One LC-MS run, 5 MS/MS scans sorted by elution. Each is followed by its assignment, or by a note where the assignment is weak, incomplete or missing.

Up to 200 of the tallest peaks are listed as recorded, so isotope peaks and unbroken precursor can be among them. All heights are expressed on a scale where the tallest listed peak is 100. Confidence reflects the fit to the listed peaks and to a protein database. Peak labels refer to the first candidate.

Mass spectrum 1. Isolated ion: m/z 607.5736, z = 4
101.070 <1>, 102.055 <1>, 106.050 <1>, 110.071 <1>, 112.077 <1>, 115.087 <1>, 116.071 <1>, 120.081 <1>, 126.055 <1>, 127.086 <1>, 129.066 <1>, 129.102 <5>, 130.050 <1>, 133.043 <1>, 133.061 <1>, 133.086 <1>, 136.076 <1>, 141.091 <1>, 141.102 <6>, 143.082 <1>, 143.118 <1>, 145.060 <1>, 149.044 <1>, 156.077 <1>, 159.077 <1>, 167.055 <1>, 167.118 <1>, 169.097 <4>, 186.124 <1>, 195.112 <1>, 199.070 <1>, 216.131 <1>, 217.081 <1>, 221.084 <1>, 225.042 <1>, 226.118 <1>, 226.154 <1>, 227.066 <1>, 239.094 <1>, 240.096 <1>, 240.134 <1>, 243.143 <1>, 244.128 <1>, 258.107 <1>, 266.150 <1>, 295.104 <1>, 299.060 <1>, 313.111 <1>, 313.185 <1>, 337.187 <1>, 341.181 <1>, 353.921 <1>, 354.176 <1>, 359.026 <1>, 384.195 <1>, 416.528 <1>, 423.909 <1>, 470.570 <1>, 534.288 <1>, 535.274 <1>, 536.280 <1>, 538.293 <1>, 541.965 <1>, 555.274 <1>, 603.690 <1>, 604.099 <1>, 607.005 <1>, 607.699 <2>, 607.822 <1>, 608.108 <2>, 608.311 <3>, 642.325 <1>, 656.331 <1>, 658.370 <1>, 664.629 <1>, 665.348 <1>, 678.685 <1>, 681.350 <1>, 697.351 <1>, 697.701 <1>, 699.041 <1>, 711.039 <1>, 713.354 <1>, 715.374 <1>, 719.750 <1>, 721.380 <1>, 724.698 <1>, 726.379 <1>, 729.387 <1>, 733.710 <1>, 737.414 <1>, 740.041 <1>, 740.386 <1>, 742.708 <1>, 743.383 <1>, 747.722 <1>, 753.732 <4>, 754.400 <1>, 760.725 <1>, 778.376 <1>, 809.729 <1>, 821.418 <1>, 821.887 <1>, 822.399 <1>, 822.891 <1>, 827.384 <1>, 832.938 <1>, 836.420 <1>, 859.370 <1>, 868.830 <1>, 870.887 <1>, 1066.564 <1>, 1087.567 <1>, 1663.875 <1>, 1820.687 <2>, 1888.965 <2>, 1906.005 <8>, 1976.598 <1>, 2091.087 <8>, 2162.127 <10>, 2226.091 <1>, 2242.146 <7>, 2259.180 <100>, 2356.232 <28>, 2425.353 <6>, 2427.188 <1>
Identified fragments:
* 244.128 = y2
* 341.181 = y3
* 541.965 = y15^3+
* 1906.005 = y18
* 2091.087 = y20
* 697.701 = y20^3+
* 2162.127 = y21
* 721.380 = y21^3+
* 2259.180 = y22
* 753.732 = y22^3+
* 2356.232 = y23
* 169.097 = b2
* 266.150 = b3
* 337.187 = b4
* 129.066 = y1-H2O
* 130.050 = y1-NH3
* 226.118 = y2-H2O
* 1663.875 = y16-NH3
* 2242.146 = y22-NH3
* 141.102 = a2
* 167.118 = int. PP-CO
* 195.112 = int. PP
* 354.176 = int. QPQ
* 101.070 = Q immonium
Proposed peptides:
  APPAGQPQGPPRPPQGGRPSRPPQ | 0.60

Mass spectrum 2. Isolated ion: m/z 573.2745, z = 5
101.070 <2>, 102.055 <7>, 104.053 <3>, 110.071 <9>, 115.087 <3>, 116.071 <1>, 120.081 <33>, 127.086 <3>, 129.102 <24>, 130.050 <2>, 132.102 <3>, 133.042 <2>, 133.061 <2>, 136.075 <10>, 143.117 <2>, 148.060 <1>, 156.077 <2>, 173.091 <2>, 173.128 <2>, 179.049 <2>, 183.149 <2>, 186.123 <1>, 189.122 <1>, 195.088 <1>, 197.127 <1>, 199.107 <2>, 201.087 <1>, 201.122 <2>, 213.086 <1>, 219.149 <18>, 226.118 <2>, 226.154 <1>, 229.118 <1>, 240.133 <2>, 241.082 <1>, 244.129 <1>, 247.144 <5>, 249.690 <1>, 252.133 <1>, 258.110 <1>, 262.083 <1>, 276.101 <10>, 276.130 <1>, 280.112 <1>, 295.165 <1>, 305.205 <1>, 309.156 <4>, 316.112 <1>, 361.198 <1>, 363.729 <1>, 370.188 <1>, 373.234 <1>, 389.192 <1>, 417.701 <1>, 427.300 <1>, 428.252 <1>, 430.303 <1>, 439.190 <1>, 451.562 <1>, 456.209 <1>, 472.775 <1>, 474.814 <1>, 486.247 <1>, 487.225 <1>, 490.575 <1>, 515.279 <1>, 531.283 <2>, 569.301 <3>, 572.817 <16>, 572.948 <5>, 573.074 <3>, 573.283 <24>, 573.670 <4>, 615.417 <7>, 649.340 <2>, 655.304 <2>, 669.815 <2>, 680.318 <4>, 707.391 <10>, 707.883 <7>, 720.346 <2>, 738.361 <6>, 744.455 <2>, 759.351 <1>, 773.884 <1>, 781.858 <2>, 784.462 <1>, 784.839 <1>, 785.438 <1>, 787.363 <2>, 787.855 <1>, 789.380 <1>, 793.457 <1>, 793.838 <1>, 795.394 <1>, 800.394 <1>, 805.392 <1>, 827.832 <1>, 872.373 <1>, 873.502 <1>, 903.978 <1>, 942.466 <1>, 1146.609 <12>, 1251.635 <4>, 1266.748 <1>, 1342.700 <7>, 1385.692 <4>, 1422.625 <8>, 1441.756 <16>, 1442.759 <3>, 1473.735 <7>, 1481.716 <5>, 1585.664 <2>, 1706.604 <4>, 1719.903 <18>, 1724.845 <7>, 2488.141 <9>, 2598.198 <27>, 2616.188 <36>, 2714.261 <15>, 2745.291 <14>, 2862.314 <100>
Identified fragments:
* 189.122 = y2
* 430.303 = y4
* 615.417 = y6
* 744.455 = y7
* 873.502 = y8
* 472.775 = y9^2+
* 1251.635 = y11
* 451.562 = y12^3+
* 1481.716 = y13
* 1724.845 = y15
* 2616.188 = y22
* 247.144 = b2
* 363.729 = y7-H2O^2+
* 428.252 = y8-H2O^2+
* 2598.198 = y22-H2O
* 244.129 = b4-NH3^2+
* 219.149 = a2
* 316.112 = int. EEG
* 427.300 = int. GKKL
* 102.055 = E immonium
* 120.081 = F immonium
* 133.042 = C(cam) immonium
Proposed peptides:
  FVEKC(+57.02)C(+57.02)KADDKETC(+57.02)FAEEGKKLVA | 0.90
Mods: carbamidomethylation on C5, carbamidomethylation on C6 and carbamidomethylation on C14 | Molecular formula: C122H196N32O41S3 | Calculated monoisotopic mass: 2861.3398 Da | Cleavages seen: 11 of 23 | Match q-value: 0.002

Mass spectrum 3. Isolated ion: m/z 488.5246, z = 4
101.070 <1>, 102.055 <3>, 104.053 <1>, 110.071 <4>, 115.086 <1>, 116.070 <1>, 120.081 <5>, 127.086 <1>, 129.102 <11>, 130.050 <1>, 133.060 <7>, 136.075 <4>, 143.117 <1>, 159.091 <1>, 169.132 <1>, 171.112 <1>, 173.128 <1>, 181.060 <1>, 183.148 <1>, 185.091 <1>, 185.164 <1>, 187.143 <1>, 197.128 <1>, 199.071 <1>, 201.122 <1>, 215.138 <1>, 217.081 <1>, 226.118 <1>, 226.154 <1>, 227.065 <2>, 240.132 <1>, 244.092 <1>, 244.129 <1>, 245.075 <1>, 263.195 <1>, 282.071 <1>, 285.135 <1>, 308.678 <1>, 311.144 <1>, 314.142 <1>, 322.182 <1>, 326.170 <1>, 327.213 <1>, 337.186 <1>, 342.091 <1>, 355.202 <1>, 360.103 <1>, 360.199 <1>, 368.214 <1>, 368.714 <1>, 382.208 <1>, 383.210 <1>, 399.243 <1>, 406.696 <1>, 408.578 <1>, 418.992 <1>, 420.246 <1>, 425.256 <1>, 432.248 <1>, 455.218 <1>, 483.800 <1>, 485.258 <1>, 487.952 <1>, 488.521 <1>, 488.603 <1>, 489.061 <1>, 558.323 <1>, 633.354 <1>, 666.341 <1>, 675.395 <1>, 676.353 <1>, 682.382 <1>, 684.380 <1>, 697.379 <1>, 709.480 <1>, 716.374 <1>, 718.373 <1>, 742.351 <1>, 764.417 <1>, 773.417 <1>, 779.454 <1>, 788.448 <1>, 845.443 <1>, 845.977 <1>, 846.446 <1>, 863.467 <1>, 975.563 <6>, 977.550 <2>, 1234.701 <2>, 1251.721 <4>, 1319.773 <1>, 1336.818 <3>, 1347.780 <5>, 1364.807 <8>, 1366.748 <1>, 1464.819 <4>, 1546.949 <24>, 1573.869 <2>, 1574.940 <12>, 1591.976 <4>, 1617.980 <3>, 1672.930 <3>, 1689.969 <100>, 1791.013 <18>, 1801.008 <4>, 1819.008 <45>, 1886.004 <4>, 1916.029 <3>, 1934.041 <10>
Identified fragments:
* 133.060 = y1
* 171.112 = b2
* 327.213 = b3
* 709.480 = b6
* 1251.721 = b10
* 1364.807 = b11
* 1574.940 = b13
* 1689.969 = b14
* 1819.008 = b15
* 244.092 = y2-H2O
* 245.075 = y2-NH3
* 360.103 = y3-NH3
* 1234.701 = b10-NH3
* 1347.780 = b11-NH3
* 779.454 = b13-NH3^2+
* 1672.930 = b14-NH3
* 1801.008 = b15-H2O
* 143.117 = a2
* 1336.818 = a11
* 1546.949 = a13
* 1791.013 = a15
* 488.521 = prec^4+
* 326.170 = int. PID
* 101.070 = Q immonium
* 102.055 = E immonium
Proposed peptides:
  VARLIRQEERLPIDEN | 0.90
Mods: none | Molecular formula: C83H143N27O27 | Calculated monoisotopic mass: 1950.0647 Da | Cleavages seen: 8 of 15 | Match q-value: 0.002

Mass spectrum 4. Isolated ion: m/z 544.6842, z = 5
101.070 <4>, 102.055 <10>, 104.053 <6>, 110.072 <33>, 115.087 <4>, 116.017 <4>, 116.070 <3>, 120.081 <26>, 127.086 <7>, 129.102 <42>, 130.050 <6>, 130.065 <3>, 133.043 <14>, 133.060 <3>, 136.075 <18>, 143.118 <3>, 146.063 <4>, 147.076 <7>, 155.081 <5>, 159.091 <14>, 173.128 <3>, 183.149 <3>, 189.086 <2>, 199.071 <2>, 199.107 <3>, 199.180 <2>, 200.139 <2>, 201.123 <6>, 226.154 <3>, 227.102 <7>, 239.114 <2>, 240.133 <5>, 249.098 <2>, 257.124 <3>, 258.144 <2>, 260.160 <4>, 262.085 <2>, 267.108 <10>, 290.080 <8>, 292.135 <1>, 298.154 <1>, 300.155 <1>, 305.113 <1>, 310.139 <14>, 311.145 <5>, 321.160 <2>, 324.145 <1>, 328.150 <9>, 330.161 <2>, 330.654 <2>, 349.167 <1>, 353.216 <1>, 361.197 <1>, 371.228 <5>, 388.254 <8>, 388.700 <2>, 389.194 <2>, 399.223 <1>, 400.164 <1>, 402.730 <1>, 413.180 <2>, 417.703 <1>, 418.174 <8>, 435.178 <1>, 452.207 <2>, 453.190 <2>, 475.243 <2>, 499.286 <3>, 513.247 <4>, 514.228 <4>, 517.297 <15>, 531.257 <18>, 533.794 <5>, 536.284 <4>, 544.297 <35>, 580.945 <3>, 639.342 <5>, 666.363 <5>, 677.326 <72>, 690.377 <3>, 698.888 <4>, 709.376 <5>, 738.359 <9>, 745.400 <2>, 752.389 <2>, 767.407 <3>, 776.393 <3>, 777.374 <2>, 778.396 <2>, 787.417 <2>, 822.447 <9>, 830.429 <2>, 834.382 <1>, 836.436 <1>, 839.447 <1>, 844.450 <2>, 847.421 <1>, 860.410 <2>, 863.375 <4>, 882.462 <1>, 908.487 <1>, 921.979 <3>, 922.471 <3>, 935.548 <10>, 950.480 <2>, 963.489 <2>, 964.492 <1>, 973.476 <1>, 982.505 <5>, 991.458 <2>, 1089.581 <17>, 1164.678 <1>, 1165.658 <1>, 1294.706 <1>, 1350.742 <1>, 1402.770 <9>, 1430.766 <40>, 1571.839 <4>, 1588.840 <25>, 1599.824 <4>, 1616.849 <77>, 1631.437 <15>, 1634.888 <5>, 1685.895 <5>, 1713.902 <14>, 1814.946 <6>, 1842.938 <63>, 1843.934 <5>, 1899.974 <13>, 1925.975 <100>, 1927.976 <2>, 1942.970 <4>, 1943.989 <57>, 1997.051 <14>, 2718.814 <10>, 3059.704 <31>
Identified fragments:
* 147.076 = y1
* 260.160 = y2
* 388.254 = y3
* 517.297 = y4
* 677.326 = y5
* 776.393 = y6
* 388.700 = y6^2+
* 267.108 = b2
* 453.190 = b3
* 709.376 = b5
* 935.548 = b7
* 533.794 = b8^2+
* 1165.658 = b9
* 1430.766 = b11
* 1616.849 = b12
* 1713.902 = b13
* 1842.938 = b14
* 921.979 = b14^2+
* 1943.989 = b15
* 130.050 = y1-NH3
* 371.228 = y3-NH3
* 499.286 = y4-H2O
* 330.161 = y5-H2O^2+
* 330.654 = y5-NH3^2+
* 860.410 = y7-NH3
* 249.098 = b2-H2O
* 435.178 = b3-H2O
* 402.730 = b6-H2O^2+
* 1599.824 = b12-NH3
* 1925.975 = b15-H2O
* 963.489 = b15-H2O^2+
* 239.114 = a2
* 1402.770 = a11
* 1685.895 = a13
* 1814.946 = a14
* 173.128 = int. TV-CO
* 199.107 = int. PE-CO
* 201.123 = int. TV
* 227.102 = int. PE
* 240.133 = int. EK-H2O
* 258.144 = int. EK
* 262.085 = int. C(+57.02)E-CO
* 290.080 = int. C(+57.02)E
* 310.139 = int. PET-H2O
* 324.145 = int. HW
* 328.150 = int. PET
* 400.164 = int. C(+57.02)EK-H2O
* 413.180 = int. WPE
* 418.174 = int. C(+57.02)EK
* 514.228 = int. WPET
* 531.257 = int. C(+57.02)EKI
* 101.070 = Q immonium
* 102.055 = E immonium
* 104.053 = M immonium
* 110.072 = H immonium
* 133.043 = C(cam) immonium
* 159.091 = W immonium
* 311.145 = int. PET-H2O 13C
* 1843.934 = b14 13C
Proposed peptides:
  HEWKKLIMVQHWPETVC(+57.02)EKIQ | 0.99
Mods: carbamidomethylation on C17 | Molecular formula: C124H191N33O32S2 | Calculated monoisotopic mass: 2718.3774 Da | Cleavages seen: 16 of 20 | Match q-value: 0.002

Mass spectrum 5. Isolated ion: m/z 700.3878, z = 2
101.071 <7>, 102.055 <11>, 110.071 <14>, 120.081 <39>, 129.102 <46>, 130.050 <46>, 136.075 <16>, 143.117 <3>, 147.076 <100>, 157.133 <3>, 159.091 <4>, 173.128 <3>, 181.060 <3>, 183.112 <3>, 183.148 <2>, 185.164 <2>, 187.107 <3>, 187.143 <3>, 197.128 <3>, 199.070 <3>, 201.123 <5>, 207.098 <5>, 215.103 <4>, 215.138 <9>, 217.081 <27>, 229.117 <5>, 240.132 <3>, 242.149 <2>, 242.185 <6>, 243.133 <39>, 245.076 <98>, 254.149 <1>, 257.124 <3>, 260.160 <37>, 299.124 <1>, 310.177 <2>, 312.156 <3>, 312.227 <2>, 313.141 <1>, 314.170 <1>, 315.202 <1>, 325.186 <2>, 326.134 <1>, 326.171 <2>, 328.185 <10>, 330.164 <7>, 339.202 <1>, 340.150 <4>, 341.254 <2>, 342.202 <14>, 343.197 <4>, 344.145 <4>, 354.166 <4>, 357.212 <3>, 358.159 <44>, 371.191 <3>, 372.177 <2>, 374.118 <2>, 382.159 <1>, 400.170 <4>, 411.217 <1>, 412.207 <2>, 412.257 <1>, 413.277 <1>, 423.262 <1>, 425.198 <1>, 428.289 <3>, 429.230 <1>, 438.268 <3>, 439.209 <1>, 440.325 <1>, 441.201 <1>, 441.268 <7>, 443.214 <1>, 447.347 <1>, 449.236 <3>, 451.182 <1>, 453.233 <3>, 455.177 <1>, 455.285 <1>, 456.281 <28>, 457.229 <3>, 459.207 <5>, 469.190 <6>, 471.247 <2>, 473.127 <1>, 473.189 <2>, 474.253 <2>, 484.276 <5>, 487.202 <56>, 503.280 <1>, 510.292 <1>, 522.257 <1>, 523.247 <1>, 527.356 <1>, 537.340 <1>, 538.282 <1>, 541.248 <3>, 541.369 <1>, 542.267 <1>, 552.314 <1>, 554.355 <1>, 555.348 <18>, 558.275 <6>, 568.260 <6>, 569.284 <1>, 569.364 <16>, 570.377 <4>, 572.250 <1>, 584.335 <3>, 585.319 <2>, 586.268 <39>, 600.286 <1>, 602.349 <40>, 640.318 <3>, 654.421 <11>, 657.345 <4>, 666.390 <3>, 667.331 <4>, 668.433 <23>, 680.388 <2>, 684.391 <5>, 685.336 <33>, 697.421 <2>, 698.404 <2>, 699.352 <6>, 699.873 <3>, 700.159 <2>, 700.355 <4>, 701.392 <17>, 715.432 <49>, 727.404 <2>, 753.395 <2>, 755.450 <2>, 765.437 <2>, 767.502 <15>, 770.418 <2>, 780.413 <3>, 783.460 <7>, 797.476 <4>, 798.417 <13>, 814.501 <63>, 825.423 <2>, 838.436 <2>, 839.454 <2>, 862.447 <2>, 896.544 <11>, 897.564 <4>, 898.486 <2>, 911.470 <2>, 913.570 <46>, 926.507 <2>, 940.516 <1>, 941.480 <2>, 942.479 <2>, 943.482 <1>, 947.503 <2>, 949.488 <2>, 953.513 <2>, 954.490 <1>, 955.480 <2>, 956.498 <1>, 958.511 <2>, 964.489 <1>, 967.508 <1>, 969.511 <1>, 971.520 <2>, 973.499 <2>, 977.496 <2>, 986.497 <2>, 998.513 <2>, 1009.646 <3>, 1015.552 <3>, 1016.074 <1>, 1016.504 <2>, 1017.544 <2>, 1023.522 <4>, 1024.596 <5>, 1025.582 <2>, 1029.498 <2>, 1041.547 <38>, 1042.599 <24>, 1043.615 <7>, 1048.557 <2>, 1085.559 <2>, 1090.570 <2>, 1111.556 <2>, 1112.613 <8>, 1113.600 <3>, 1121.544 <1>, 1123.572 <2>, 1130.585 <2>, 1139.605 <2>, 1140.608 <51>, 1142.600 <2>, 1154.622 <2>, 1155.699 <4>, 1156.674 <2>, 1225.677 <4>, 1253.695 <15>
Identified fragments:
* 147.076 = y1
* 260.160 = y2
* 474.253 = y4
* 602.349 = y5
* 715.432 = y6
* 814.501 = y7
* 913.570 = y8
* 1155.699 = y10
* 245.076 = b2
* 358.159 = b3
* 487.202 = b4
* 586.268 = b5
* 685.336 = b6
* 798.417 = b7
* 926.507 = b8
* 1041.547 = b9
* 1140.608 = b10
* 1253.695 = b11
* 130.050 = y1-NH3
* 242.149 = y2-H2O
* 243.133 = y2-NH3
* 342.202 = y3-NH3
* 457.229 = y4-NH3
* 584.335 = y5-H2O
* 585.319 = y5-NH3
* 697.421 = y6-H2O
* 698.404 = y6-NH3
* 797.476 = y7-NH3
* 896.544 = y8-NH3
* 1024.596 = y9-H2O
* 1025.582 = y9-NH3
* 340.150 = b3-H2O
* 469.190 = b4-H2O
* 568.260 = b5-H2O
* 667.331 = b6-H2O
* 780.413 = b7-H2O
* 1023.522 = b9-H2O
* 217.081 = a2
* 330.164 = a3
* 459.207 = a4
* 558.275 = a5
* 657.345 = a6
* 1112.613 = a10
* 187.107 = int. DV-CO
* 201.123 = int. EV-CO
* 215.103 = int. DV
* 229.117 = int. EV
* 242.185 = int. LK
* 310.177 = int. EVV-H2O
* 312.227 = int. VVL
* 328.185 = int. EVV
* 341.254 = int. VLK
* 343.197 = int. KDV
* 354.166 = int. ELE-H2O
* 357.212 = int. LKD
* 372.177 = int. ELE
* 440.325 = int. VVLK
* 441.268 = int. LEVV
* 456.281 = int. VLKD
* 101.071 = Q immonium
* 102.055 = E immonium
Proposed peptides:
  DELEVVLKDVLQ | 0.99
Mods: none | Molecular formula: C62H106N14O22 | Calculated monoisotopic mass: 1398.7606 Da | Cleavages seen: 10 of 11 | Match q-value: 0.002

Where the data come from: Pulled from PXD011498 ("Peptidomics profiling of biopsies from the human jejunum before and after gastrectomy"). The sample material stems from Homo sapiens. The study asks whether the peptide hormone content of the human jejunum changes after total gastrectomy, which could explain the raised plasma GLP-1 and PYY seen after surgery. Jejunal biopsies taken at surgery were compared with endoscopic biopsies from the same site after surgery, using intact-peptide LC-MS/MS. Biopsies were homogenised in 6 M guanidine HCl, proteins were precipitated with 80% acetonitrile, and peptides were cleaned by HLB micro-elution SPE, then reduced and alkylated. Nano/normal-flow LC-MS/MS ran on a Q Exactive Plus with data-dependent acquisition; peptides were identified in Peaks. Sample conditions: material: jejunum biopsy tissue; extract: peptides, guanidine HCl homogenate, acetonitrile precipitation, HLB solid phase extraction, reduced and alkylated. No digest: the peptides were measured without adding a protease.